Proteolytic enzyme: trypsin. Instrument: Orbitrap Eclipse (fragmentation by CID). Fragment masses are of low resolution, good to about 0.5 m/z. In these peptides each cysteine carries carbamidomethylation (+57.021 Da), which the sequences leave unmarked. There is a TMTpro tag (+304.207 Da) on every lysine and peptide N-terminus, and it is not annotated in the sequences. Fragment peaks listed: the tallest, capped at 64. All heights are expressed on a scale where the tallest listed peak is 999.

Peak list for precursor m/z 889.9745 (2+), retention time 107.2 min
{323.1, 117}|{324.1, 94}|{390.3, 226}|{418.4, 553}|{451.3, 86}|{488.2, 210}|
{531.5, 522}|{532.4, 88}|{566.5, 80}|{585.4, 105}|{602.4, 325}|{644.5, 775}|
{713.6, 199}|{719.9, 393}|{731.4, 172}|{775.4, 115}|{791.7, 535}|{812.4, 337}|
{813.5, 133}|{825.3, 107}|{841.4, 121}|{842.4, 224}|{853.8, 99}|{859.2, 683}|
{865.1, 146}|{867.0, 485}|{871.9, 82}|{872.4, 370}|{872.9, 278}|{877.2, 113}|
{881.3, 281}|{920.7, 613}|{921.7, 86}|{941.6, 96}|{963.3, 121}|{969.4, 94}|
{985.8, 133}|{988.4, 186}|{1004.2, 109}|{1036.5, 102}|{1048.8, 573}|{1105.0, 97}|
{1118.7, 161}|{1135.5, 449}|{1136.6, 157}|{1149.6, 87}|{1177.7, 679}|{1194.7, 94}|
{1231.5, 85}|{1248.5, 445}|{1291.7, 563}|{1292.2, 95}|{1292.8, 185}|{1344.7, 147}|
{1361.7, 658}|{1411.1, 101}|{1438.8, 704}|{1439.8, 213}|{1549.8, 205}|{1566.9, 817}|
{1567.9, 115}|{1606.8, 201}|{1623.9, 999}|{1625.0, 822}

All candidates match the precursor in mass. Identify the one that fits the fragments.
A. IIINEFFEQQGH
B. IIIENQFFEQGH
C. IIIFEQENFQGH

C; IIIFEQENFQGH. b and y ions matched: 9 for A, 9 for B and 19 for C.

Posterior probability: 99%
Explained peaks:
- b11, 1623.9
- b11+i, 1625.0
- b10, 1566.9
- b3, 644.5
- b9, 1438.8
- y7, 859.2
- b7, 1177.7
- y11, 1361.7
- b5, 920.7
- b6, 1048.8
- b8, 1291.7
- b1, 418.4
- b4, 791.7
- b2, 531.5
- y9, 1135.5
- y10, 1248.5
- y5, 602.4
- parent-H2O²⁺, 881.3
- a1, 390.3
- y7-NH3, 842.4
- b9+i, 1439.8
- y4, 488.2
- b10-NH3, 1549.8
- b11-NH3, 1606.8
- y8, 988.4
- y6, 731.4
- y9+i, 1136.6
- y11-NH3, 1344.7
- y7-H2O, 841.4
- y3-H2O, 323.1
- b10+i, 1567.9
- b2+i, 532.4
- b5+i, 921.7
- y10-NH3, 1231.5